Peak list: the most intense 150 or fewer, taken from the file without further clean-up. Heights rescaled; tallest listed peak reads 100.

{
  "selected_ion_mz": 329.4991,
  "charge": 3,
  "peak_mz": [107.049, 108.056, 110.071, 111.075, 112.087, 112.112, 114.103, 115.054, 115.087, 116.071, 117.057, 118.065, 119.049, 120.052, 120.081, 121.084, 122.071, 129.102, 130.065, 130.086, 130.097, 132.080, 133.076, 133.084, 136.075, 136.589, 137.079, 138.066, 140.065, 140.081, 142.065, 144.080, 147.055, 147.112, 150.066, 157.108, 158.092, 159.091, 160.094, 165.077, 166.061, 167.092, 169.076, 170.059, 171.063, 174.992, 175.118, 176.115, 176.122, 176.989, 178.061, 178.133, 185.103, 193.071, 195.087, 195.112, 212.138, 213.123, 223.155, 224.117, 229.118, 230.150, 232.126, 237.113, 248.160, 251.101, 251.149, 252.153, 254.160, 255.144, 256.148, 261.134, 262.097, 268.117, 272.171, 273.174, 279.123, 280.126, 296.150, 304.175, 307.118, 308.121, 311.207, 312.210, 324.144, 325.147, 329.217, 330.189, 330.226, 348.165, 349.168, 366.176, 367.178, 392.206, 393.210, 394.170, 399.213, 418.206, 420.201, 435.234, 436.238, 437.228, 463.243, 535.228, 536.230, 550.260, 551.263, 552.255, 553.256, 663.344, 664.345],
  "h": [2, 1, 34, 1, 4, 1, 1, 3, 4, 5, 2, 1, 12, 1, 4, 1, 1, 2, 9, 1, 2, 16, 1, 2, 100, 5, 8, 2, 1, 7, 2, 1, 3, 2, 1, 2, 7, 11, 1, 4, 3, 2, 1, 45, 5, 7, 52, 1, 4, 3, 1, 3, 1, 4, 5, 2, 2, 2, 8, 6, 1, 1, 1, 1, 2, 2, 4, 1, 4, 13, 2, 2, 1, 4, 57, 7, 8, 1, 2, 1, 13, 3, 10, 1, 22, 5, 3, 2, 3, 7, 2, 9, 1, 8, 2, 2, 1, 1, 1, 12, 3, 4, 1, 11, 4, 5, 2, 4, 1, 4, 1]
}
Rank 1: WHIDYPR (almost certain)
Mods: none | Elemental formula: C47H63N13O11 | Share of listed intensity explained: 58% | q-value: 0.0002 | Source protein: Leukemia inhibitory factor receptor (Lifr, O70535) | Organism: Rattus norvegicus | Residues the ladder does not order: W1-H2
Fragment matches: imm. H (110.071), imm. H isotope (111.075), imm. R-NH3 (112.087), imm. Y (136.075), y2++ (136.589), imm. Y isotope (137.079), y1-H2O (157.108), y1-NH3 (158.092), imm. W (159.091), imm. W isotope (160.094), y1 (175.118), y1 isotope (176.122), HI-CO internal (223.155), ID internal (229.118), HI internal (251.149), HI internal isotope (252.153), y2-H2O (254.160), y2-NH3 (255.144), y2-NH3 isotope (256.148), y2 (272.171), y2 isotope (273.174), a2 (296.150), b2 (324.144), b2 isotope (325.147), HID internal (366.176), HID internal isotope (367.178), y3-NH3 (418.206), y3 (435.234), y3 isotope (436.238), b3 (437.228), y4 (550.260), y4 isotope (551.263), b4 (552.255), b4 isotope (553.256), y5 (663.344), y5 isotope (664.345)

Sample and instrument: The analysed material came from Rattus norvegicus. Experimental condition: method: nanoLC-MS/MS, data-dependent acquisition, label-free. The enzyme used for digestion was trypsin.